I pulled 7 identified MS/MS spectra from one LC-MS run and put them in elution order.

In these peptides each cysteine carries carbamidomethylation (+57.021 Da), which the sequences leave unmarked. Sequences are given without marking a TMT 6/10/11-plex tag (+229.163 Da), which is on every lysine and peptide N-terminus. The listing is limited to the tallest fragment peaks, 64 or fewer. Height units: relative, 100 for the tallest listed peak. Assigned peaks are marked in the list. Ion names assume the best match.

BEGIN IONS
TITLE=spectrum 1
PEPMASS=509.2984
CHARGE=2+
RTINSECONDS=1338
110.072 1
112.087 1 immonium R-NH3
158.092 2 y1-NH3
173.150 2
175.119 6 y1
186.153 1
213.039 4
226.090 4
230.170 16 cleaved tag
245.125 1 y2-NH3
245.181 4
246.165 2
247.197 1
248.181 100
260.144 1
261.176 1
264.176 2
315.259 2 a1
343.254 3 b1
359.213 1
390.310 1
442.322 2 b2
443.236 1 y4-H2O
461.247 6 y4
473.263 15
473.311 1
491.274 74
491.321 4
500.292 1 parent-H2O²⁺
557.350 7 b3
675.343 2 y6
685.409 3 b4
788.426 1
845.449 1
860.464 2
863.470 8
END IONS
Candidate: IVDQASR - probable, 90%
Backbone bonds with an ion: 5 of 6; Residues the ladder does not order: A5-S6

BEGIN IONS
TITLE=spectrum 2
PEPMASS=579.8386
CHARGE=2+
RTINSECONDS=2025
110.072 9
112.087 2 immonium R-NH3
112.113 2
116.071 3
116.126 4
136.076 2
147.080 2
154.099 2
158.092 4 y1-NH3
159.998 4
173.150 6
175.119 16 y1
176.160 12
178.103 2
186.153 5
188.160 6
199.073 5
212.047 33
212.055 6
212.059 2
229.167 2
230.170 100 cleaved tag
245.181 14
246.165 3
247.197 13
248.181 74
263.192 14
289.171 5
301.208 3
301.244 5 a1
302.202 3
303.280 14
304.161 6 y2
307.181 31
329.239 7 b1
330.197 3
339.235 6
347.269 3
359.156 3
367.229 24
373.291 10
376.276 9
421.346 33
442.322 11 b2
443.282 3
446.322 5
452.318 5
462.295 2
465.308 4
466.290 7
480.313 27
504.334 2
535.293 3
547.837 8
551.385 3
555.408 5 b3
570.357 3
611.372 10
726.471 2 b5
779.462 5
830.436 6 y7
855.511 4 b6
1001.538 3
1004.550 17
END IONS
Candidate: VILNGEER - probable, 90%
Backbone bonds with an ion: 6 of 7; Residues the ladder does not order: N4-G5

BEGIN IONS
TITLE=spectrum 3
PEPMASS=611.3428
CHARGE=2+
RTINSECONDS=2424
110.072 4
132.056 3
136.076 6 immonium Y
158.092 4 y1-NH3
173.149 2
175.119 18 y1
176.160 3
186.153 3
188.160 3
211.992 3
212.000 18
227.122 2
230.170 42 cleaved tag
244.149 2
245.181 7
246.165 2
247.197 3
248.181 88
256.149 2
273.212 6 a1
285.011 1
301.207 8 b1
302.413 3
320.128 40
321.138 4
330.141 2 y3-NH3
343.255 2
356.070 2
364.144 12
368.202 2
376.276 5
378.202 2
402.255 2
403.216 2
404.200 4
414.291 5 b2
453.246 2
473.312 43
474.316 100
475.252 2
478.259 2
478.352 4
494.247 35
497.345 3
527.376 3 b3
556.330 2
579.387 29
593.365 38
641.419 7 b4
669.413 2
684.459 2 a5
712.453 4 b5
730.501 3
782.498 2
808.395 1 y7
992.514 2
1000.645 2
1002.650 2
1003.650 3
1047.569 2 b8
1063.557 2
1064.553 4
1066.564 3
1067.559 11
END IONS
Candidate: ALINAYGDR - probable, 90%
Backbone bonds with an ion: 6 of 8; Residues the ladder does not order: Y6-D8

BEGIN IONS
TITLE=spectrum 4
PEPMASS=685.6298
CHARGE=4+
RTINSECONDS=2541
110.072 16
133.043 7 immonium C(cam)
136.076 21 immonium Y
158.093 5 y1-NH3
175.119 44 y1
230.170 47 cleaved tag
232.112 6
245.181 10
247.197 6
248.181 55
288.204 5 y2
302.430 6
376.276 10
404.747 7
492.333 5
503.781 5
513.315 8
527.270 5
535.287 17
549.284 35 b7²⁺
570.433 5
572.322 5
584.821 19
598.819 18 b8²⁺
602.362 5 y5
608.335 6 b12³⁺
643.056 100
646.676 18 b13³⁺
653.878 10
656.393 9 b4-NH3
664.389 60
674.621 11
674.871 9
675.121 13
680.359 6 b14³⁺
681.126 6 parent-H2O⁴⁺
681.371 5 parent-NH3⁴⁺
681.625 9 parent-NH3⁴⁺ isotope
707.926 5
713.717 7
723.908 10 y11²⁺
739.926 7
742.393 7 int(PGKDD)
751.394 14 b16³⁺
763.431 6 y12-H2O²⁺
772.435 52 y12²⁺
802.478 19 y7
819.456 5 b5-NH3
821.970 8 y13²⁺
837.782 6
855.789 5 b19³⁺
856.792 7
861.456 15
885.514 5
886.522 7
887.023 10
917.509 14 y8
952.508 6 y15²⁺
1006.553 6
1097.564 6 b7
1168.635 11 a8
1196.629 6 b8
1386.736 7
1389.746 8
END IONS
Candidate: SRVTYTCVPGKDDTVNVTIR - confident, 99%
Backbone bonds with an ion: 11 of 19; Residues the ladder does not order: S1-Y5, T6-C7, G10-D12, V17-T18

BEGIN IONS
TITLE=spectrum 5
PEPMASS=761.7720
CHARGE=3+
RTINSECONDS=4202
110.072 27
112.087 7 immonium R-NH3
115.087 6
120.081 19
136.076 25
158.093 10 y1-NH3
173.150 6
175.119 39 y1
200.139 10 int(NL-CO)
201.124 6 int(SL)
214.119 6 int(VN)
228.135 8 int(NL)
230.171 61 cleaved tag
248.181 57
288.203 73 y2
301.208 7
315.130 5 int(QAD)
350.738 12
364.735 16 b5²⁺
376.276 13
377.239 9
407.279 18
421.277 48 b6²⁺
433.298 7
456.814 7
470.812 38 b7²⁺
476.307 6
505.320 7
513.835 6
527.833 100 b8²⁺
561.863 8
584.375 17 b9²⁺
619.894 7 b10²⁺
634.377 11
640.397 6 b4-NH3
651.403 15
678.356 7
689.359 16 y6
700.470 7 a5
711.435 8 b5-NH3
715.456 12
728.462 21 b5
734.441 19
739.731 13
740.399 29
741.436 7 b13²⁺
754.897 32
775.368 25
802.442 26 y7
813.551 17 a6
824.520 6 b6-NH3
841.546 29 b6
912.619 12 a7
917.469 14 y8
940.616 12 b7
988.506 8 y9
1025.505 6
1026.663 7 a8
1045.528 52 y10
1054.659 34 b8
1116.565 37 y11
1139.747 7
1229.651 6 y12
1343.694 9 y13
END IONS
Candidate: RASLALVNLAGADLSQADLR - confident, 99%
Backbone bonds with an ion: 12 of 19; Residues the ladder does not order: R1-A5, S15-D18

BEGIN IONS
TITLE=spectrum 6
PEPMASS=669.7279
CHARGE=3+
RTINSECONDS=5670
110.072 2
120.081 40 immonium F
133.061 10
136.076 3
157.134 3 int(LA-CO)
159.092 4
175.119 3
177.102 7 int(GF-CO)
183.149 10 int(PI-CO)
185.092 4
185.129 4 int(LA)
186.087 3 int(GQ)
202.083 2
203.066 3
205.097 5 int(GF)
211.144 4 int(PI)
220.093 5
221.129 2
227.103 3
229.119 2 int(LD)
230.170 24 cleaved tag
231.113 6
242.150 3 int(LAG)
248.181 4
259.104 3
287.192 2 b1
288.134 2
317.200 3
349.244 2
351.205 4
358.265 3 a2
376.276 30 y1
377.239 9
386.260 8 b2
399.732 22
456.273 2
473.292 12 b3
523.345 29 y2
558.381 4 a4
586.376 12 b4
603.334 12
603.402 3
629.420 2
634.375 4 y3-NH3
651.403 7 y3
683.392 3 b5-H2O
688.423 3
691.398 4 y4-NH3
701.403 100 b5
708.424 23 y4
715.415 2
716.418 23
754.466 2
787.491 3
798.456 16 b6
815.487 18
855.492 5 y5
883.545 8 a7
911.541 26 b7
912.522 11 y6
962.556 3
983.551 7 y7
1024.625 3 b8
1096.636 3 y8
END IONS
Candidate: GVSLDPILAGFGQFK - confident, 99%
Backbone bonds with an ion: 14 of 14; Residues the ladder does not order: none
Likely interfering peptide: FPELVFTGSN (2+, m/z 670.36): 133.061 (y1), 220.093 (y2), 603.334 (b3), 716.418 (b4), 815.487 (b5), 962.556 (b6)

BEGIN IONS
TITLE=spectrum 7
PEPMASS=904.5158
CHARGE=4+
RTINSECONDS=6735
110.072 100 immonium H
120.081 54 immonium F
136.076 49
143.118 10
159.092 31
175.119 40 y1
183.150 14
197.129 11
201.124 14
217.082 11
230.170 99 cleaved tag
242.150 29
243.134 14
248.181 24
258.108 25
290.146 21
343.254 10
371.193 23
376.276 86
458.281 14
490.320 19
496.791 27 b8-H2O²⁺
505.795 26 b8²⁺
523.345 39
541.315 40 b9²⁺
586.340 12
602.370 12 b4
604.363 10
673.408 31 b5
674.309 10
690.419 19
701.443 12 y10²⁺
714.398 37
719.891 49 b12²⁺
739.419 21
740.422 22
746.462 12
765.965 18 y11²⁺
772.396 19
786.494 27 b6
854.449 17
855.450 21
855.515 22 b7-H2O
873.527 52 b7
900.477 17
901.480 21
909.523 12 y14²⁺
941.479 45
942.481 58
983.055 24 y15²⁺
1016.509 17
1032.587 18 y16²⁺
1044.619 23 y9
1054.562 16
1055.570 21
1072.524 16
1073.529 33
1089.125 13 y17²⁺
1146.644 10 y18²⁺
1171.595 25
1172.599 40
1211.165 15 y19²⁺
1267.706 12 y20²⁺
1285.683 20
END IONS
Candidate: ASLTALSHALEDLVFATDEKPLLIASFQR - confident, 99%
Backbone bonds with an ion: 16 of 28; Residues the ladder does not order: A1-T4, A16-D18, P21-Q28
Likely interfering peptide: LDQQWNGVLQELISDSEFK (3+, m/z 903.15): 376.276 (y1), 458.281 (b2), 523.345 (y2), 586.340 (b3), 714.398 (b4), 739.419 (y4), 854.449 (y5), 900.477 (b5), 941.479 (y6), 1054.562 (y7)

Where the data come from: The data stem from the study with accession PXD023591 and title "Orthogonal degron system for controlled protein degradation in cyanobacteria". Sample from Synechococcus elongatus PCC 7942 = FACHB-805. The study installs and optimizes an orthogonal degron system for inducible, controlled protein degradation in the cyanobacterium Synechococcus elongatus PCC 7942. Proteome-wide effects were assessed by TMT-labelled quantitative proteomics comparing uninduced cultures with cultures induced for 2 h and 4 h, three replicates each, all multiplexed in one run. The sample: strain: PCC 7942; method: TMT labelling, nanoLC-MS/MS Q Exactive HF-X, HCD DDA; mixed conditions: uninduced, 2 h induced, 4 h induced degron system (3 replicates each). Digestion enzyme: trypsin.